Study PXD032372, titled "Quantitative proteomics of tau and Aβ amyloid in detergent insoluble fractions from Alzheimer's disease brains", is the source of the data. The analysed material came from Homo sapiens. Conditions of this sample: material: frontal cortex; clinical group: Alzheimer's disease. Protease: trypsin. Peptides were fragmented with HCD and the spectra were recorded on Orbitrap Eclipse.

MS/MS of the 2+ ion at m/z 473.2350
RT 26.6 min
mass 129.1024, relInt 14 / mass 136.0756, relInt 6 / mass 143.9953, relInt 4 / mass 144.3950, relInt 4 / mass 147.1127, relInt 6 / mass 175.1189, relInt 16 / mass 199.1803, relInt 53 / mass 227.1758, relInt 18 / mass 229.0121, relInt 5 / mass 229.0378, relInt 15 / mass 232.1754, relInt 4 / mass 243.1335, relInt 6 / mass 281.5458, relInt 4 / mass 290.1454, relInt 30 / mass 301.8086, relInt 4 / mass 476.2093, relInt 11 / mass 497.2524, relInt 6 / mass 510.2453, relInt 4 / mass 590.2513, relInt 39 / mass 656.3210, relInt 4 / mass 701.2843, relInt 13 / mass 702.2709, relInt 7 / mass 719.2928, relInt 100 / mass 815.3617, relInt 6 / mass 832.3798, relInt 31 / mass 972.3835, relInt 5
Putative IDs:
1) LLENADDR (confident, 99%)
Elemental formula: C38H64N12O16 | Error: -0.9 ppm | Explained intensity: 79% | Backbone bonds with an ion: 6 of 7 | Protein: Ephexin-1 (NGEF, Q8N5V2) | Position in protein: 568-575 | Precursor neutral mass: 944.455 Da | Order not fixed by the main ion series: A5-D6
Ions assigned: [(175.1189, "y1"), (199.1803, "a2"), (227.1758, "b2"), (243.1335, "int LE"), (290.1454, "y2"), (476.2093, "y4"), (590.2513, "y5"), (656.3210, "b6"), (701.2843, "y6-18"), (702.2709, "y6-17"), (719.2928, "y6"), (832.3798, "y7")]